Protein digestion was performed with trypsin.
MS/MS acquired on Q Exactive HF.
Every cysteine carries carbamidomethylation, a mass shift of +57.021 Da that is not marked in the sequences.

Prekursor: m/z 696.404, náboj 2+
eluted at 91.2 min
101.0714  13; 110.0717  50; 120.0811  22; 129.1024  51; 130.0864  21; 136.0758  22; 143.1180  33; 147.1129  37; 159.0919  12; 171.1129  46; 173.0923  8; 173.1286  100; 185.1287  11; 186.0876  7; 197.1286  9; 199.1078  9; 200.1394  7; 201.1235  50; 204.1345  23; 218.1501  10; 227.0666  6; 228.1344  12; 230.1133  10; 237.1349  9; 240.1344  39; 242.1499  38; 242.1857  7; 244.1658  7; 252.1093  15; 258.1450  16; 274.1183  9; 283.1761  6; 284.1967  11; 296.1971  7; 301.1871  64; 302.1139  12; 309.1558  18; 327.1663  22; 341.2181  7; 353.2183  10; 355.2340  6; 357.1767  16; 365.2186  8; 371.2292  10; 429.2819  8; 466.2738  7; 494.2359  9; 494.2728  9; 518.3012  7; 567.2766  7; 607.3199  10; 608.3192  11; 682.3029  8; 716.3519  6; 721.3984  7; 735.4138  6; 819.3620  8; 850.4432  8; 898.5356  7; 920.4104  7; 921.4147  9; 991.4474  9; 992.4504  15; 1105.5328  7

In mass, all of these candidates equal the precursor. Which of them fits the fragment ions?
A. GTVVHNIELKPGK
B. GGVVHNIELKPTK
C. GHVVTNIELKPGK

GTVVHNIELKPGK, candidate A.

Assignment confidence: 0.99
Fragment assignments: 301.1871 y3, 129.1024 y1-H2O, 110.0717 H immonium, 240.1344 b3-H2O, 147.1129 y1, 204.1345 y2, 130.0864 y1-NH3, 258.1450 b3, 357.1767 internal-NIE, 608.3192 b6, 371.2292 internal-ELK, 353.2183 internal-ELK-H2O, 494.2359 internal-HNIE, 494.2728 b5, 429.2819 y4, 850.4432 b8, 466.2738 a5, 721.3984 b7, 898.5356 y8, 518.3012 y9++, 283.1761 y3-H2O